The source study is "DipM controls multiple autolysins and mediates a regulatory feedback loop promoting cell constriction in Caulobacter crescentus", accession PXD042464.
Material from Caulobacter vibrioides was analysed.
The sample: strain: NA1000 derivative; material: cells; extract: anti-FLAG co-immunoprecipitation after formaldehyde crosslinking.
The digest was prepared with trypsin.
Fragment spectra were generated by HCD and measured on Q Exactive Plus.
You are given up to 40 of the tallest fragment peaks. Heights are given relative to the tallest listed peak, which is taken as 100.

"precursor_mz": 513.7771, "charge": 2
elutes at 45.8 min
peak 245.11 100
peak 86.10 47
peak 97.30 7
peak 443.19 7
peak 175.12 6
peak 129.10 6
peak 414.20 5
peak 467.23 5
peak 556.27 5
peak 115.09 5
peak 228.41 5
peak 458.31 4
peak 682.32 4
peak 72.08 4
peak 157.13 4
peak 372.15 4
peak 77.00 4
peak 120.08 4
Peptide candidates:
  AAGGDAIILPE (very likely)
Elemental formula: C45H75N11O16 | Mass error: +0.3 ppm | Matched intensity: 74% | Bonds covered: 4 of 10 | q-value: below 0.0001 | From protein: Porphobilinogen deaminase (hemC, B8GXG1) | Organism: Caulobacter vibrioides | Measured neutral mass: 1025.540 Da | Order not fixed by the main ion series: A1-D5, P10-E11
Annotation: immonium L/I at 86.10 | a2+ at 115.09 | y2+ at 245.11 | b5+ at 372.15 | b6+ at 443.19 | b7+ at 556.27